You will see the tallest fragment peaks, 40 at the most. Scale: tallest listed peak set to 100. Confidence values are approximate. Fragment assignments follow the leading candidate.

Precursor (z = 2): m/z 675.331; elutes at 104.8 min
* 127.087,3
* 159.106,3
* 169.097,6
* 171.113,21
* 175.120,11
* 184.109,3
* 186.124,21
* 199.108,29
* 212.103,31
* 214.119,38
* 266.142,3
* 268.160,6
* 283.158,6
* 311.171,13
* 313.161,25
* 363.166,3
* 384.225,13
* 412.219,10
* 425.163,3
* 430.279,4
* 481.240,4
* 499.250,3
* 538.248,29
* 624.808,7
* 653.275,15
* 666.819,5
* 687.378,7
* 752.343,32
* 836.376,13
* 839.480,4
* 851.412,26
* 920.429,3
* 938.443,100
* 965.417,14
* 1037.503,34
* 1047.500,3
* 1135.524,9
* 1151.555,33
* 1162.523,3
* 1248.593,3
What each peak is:
- 175.12: y1 +R
- 425.16: y3 +TC(mmts)
- 538.25: y4 +L
- 653.28: y5 +D
- 752.34: y6 +V
- 851.41: y7 +V
- 938.44: y8 +S
- 1037.50: y9 +V
- 1151.56: y10 +N
- 624.81: y11 2+ +P
- 199.11: b2 +TP
- 412.22: b4 +NV
- 499.25: b5 +S
- 920.43: y8-H2O
- 481.24: b5-H2O
- 171.11: a2
- 384.23: a4
- 666.82: precursor-NH3 2+
- 184.11: internal-PN-CO
- 186.12: internal-NV-CO
- 212.10: internal-PN
- 214.12: internal-NV
- 311.17: internal-PNV
Proposed peptide: TPNVSVVDLTC(mmts)R
Chance of being right: 0.99
Modified residues: methylthio (MMTS) blocking on C11
Formula: C55H96N16O19S2
Bond coverage: 10 of 11
From protein: Glyceraldehyde-3-phosphate dehydrogenase (GAPDH, P00356)
Location: 235-246
Neutral mass: 1348.647 Da
Termini: one end was not made by the enzyme
Order taken from the database: T10-C11

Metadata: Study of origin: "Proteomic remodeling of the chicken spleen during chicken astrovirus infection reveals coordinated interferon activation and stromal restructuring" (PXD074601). The sample was obtained from Gallus gallus. Sample details: strain: specific-pathogen-free White Leghorn; material: spleen; time: 4 days post-infection. Enzyme used for proteolysis: trypsin. The instrument was Q Exactive.